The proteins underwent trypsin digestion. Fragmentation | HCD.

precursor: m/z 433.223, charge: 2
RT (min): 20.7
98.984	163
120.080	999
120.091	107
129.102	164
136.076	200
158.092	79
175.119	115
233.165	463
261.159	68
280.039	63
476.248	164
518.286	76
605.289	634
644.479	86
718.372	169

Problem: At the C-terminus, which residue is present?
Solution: R, arginine.

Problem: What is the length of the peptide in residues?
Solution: Residue count: 7.

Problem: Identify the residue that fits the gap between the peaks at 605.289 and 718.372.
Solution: Spacing 113.083 -> leucine or isoleucine (L/I), residue mass 113.084.

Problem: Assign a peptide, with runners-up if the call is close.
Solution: FLEEATR (85%)

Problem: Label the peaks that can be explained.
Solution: 175.119 (y1), 476.248 (y4), 605.289 (y5), 718.372 (y6), 261.159 (b2), 158.092 (y1-NH3), 233.165 (a2), 120.080 (immonium F)

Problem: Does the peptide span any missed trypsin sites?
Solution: No.